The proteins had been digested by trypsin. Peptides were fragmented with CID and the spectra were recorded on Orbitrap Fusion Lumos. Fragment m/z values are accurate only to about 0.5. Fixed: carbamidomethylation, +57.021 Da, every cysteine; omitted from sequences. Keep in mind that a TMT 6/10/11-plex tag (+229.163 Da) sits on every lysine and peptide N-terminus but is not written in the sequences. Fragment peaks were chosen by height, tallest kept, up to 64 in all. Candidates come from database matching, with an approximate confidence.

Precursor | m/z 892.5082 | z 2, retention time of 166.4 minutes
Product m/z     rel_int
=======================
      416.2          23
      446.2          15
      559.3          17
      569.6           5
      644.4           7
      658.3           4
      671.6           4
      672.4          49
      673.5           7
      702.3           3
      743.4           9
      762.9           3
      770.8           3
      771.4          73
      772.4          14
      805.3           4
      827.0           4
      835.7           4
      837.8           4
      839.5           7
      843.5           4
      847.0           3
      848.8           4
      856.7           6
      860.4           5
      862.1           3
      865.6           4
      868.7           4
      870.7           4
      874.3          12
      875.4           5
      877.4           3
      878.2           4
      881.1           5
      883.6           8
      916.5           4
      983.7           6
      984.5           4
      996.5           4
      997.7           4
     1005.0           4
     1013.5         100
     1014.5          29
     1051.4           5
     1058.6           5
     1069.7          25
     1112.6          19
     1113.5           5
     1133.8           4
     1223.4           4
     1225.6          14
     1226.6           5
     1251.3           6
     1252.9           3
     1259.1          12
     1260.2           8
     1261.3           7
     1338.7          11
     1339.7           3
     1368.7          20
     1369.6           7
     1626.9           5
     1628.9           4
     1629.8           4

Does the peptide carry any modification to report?
None.

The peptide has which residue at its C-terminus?
It is arginine (R).

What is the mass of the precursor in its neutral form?
Neutral mass: 1783.002 Da; formula: (m/z − 1.00728) × 2.

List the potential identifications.
SELLVPGSQLDLGAR
Match probability: 0.99

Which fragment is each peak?
416.2 → y4
772.4 → y7
916.5 → y9
1013.5 → y10
1112.6 → y11
1225.6 → y12
1338.7 → y13
446.2 → b2
559.3 → b3
672.4 → b4
771.4 → b5
1368.7 → b11
996.5 → y10-NH3
743.4 → a5
883.6 → precursor-H2O++
673.5 → b4 13C
1014.5 → y10 13C
1113.5 → y11 13C
1226.6 → y12 13C
1339.7 → y13 13C
1369.6 → b11 13C